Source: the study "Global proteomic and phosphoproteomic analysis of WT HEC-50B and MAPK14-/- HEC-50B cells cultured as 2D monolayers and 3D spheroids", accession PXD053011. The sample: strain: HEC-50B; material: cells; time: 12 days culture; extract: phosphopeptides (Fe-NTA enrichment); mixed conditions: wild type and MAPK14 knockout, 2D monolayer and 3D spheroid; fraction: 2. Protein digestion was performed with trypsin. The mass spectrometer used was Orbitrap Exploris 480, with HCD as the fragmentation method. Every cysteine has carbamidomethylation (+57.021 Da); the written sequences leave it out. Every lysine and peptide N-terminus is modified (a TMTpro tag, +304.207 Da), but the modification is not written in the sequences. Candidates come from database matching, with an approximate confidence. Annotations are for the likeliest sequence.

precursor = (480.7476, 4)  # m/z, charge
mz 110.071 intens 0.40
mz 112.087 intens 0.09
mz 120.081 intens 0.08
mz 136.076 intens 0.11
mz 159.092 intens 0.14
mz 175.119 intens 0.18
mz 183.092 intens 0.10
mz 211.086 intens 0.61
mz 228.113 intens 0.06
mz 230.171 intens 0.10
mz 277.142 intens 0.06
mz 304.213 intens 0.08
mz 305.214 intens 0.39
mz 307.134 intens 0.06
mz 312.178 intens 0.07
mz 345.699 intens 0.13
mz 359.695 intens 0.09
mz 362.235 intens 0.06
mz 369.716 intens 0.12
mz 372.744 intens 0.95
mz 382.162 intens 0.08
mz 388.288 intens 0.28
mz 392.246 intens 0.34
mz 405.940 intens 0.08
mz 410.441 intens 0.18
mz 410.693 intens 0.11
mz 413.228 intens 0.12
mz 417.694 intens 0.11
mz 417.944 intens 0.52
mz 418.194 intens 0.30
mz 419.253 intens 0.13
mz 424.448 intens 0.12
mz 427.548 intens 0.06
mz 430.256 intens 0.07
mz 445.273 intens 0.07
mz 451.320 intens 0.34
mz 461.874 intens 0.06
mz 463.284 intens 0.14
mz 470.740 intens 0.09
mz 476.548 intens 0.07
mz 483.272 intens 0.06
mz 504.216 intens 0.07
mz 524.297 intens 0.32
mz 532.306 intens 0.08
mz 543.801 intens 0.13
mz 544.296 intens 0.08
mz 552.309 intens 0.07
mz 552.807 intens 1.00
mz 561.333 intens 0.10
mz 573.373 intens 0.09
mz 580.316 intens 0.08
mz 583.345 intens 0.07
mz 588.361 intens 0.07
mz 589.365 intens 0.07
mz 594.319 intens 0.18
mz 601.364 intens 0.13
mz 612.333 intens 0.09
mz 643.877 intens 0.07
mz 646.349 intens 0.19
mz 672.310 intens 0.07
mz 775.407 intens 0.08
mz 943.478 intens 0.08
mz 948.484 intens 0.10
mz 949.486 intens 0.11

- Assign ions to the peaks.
  - 451.320: y1+ +K
- 304.213: y2++ +R
- 372.744: y3++ +H
- 430.256: y4++ +D
- 524.297: y6++ +ST
- 552.807: y7++ +G
- 392.246: b1+ +S
- 463.284: b2+ +A
- 543.801: y7-H2O++
- 544.296: y7-NH3++
- 445.273: b2-H2O+
- 532.306: b3-H3PO4+
- 775.407: b5-H3PO4+
- 110.071: imm. H
- 112.087: imm. R-NH3
- 159.092: imm. W
- 305.214: tag ion

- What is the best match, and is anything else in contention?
  1) SAS(+79.97)WGSTDHRK (0.98)

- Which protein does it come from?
  Protein FAM117A (FAM117A, Q9C073), residues 143 to 153.

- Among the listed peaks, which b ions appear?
  b1 and b2.